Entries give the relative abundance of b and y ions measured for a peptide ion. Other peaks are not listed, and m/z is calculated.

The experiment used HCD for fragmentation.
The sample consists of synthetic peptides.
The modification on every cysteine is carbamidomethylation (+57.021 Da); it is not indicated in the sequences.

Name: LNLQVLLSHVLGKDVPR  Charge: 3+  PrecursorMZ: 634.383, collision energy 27
175.119 3 y(1)
228.134 77 b(2)
272.172 2 y(2)
341.218 26 b(3)
371.240 8 y(3)
469.277 11 b(4)
486.267 3 y(4)
509.806 2 b(9)^2
510.801 5 y(9)^2
554.317 16 y(10)^2
559.340 9 b(10)^2
568.345 10 b(5)
610.859 32 y(11)^2
667.401 79 y(12)^2
671.383 9 y(6)
716.935 96 y(13)^2
765.954 2 b(14)^2
780.965 83 y(14)^2
784.468 8 y(7)
837.507 100 y(15)^2
894.528 24 y(16)^2

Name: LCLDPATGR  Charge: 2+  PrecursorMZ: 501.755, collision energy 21
232.140 2 y(2)
251.143 1 y(5)^2
274.122 82 b(2)
333.188 2 y(3)
387.206 16 b(3)
445.213 27 y(8)^2
501.278 89 y(5)
616.305 42 y(6)
729.389 100 y(7)
889.420 8 y(8)

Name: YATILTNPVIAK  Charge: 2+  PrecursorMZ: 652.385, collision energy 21
147.113 4 y(1)
218.150 15 y(2)
235.108 28 b(2)
331.234 6 y(3)
336.155 30 b(3)
428.269 4 y(8)^2
449.239 18 b(4)
484.811 2 y(9)^2
527.355 13 y(5)
535.334 30 y(10)^2
562.324 17 b(5)
570.853 2 y(11)^2
641.398 26 y(6)
663.371 5 b(6)
742.446 80 y(7)
777.414 2 b(7)
855.530 100 y(8)
968.614 27 y(9)
973.535 2 b(9)
1069.662 30 y(10)
1086.619 4 b(10)
1140.699 5 y(11)

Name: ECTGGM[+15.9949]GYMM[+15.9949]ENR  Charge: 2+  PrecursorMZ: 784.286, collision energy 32
175.119 29 y(1)
289.162 61 y(2)
290.081 76 b(2)
391.128 14 b(3)
418.204 53 y(3)
532.204 20 y(8)^2
565.240 58 y(4)
589.225 5 y(10)^2
639.749 19 y(11)^2
696.280 62 y(5)
859.344 22 y(6)
916.365 100 y(7)
1063.401 32 y(8)
1120.422 36 y(9)
1177.443 77 y(10)
1278.491 40 y(11)

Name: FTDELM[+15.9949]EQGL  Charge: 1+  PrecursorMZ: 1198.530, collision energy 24
317.182 3 y(3)
493.193 3 b(4)
593.260 35 y(5)
606.277 12 b(5)
706.344 19 y(6)
753.312 40 b(6)
835.387 3 y(7)
882.355 53 b(7)
950.414 9 y(8)
1010.414 100 b(8)
1067.435 34 b(9)

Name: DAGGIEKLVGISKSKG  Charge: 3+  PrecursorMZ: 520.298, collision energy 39
187.071 83 b(2)
204.134 29 y(2)
244.093 17 b(3)
253.650 9 y(5)^2
291.166 49 y(3)
301.114 34 b(4)
310.192 6 y(6)^2
338.703 14 y(7)^2
388.237 6 y(8)^2
414.198 14 b(5)
419.261 26 y(4)
506.293 80 y(5)
508.827 17 y(10)^2
543.241 14 b(6)
573.348 14 y(11)^2
619.377 14 y(6)
629.890 6 y(12)^2
658.401 20 y(13)^2
671.336 14 b(7)
676.399 100 y(7)
686.912 51 y(14)^2
722.430 3 y(15)^2
775.467 49 y(8)
784.420 34 b(8)
888.551 31 y(9)
940.510 6 b(10)
1016.646 11 y(10)
1145.689 3 y(11)

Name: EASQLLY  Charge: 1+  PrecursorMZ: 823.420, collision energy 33
182.081 6 y(1)
201.087 49 b(2)
288.119 18 b(3)
295.165 13 y(2)
408.249 3 y(3)
416.178 75 b(4)
529.262 100 b(5)
642.346 12 b(6)

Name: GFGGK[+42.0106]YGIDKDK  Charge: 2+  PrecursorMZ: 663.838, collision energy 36
147.113 34 y(1)
205.097 33 b(2)
262.140 37 y(2)
319.140 4 b(4)
390.235 36 y(3)
489.246 11 b(5)
504.772 11 y(8)^2
505.262 49 y(4)
533.282 5 y(9)^2
561.793 23 y(10)^2
618.346 18 y(5)
635.327 9 y(11)^2
652.309 3 b(6)
675.367 89 y(6)
838.430 100 y(7)
1008.536 16 y(8)
1065.557 15 y(9)
1122.579 52 y(10)
1180.563 3 b(11)

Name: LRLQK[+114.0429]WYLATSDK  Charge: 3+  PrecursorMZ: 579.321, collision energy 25
147.113 12 y(1)
270.192 9 b(2)
317.674 2 y(6)^2
349.172 9 y(3)
377.240 23 b(5)^2
383.277 4 b(3)
399.206 5 y(7)^2
450.219 25 y(4)
470.280 42 b(6)^2
511.335 31 b(4)
521.257 72 y(5)
551.811 50 b(7)^2
608.353 19 b(8)^2
613.314 14 y(9)^2
634.341 100 y(6)
643.872 8 b(9)^2
694.396 4 b(10)^2
733.886 4 y(11)^2
753.473 17 b(5)
795.425 4 b(12)^2
797.404 77 y(7)
939.552 13 b(6)
983.483 25 y(8)
1102.616 5 b(7)

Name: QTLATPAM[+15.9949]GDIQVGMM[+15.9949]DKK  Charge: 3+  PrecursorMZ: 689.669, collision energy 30
147.113 7 y(1)
230.114 17 b(2)
275.208 16 y(2)
343.198 2 b(3)
390.235 2 y(3)
412.704 5 y(7)^2
414.235 1 b(4)
476.733 2 y(8)^2
515.282 2 b(5)
533.275 6 y(9)^2
537.270 3 y(4)
619.299 3 y(11)^2
668.311 4 y(5)
692.817 10 y(12)^2
725.332 33 y(6)
728.336 8 y(13)^2
776.862 100 y(14)^2
824.400 20 y(7)
827.386 27 y(15)^2
862.904 16 y(16)^2
887.429 6 b(9)
919.446 14 y(17)^2
952.459 12 y(8)
969.970 2 y(18)^2
1065.543 8 y(9)
1237.592 10 y(11)

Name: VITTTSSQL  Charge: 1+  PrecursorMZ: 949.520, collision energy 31
213.160 100 b(2)
260.160 96 y(2)
314.207 84 b(3)
347.193 43 y(3)
415.255 31 b(4)
434.225 24 y(4)
516.303 29 b(5)
535.272 36 y(5)
603.335 18 b(6)
636.320 52 y(6)
737.368 16 y(7)
818.425 15 b(8)

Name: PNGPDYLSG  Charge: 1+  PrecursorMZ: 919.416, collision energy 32
212.103 79 b(2)
269.124 34 b(3)
481.204 100 b(5)
644.267 48 b(6)
651.298 31 y(6)
708.320 24 y(7)
757.352 28 b(7)

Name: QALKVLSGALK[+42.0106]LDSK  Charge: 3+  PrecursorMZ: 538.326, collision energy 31
147.113 11 y(1)
200.103 6 b(2)
234.145 62 y(2)
313.187 4 b(3)
316.684 8 y(5)^2
349.172 25 y(3)
373.226 18 y(6)^2
408.745 5 y(7)^2
437.256 2 y(8)^2
441.282 1 b(4)
462.256 57 y(4)
480.772 4 y(9)^2
540.350 4 b(5)
632.361 100 y(5)
650.895 6 y(12)^2
653.434 3 b(6)
707.437 9 y(13)^2
740.466 1 b(7)
742.956 5 y(14)^2
745.445 64 y(6)
797.488 3 b(8)
816.483 17 y(7)
868.525 7 b(9)
873.504 32 y(8)
960.536 44 y(9)
981.609 18 b(10)
1073.620 12 y(10)
1172.688 5 y(11)